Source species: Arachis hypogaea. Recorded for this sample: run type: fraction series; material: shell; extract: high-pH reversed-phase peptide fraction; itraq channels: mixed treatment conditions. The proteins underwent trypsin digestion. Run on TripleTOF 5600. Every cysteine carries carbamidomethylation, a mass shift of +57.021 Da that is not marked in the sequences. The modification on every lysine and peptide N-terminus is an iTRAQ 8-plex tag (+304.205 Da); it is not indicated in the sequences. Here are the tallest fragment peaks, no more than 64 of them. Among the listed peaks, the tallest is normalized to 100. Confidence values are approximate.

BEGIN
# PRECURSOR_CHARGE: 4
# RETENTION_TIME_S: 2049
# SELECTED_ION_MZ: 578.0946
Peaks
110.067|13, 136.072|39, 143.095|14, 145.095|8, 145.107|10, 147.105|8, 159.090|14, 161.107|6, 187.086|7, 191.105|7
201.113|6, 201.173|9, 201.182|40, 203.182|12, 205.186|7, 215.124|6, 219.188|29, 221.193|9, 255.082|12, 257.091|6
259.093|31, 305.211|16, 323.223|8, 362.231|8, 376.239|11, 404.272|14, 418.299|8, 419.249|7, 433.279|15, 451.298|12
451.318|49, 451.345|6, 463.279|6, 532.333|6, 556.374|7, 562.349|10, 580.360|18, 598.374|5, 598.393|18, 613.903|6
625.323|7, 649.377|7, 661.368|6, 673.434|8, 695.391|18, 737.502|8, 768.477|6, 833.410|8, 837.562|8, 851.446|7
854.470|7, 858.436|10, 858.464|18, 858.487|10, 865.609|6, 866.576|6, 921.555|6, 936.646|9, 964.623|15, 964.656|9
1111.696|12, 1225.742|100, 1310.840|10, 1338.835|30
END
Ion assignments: 451.318: y1 | 580.360: y2 | 695.391: y3 | 858.464: y4 | 737.502: b1 | 964.656: b4 | 1111.696: b5 | 1225.742: b6 | 1338.835: b7 | 562.349: y2-H2O | 837.562: a3 | 936.646: a4 | 1310.840: a7 | 305.211: cleaved tag
Likeliest peptide: KGAVFNLIYDEK
Est. probability: 99%
PTMs: only the fixed ones
Chemical formula: C86[13C]21H173N24[15N]3O28
Theoretical neutral mass: 2308.3559 Da
Error: -2.9 ppm
Intensity explained: 37%
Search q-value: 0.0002
Measured neutral mass: 2308.349 Da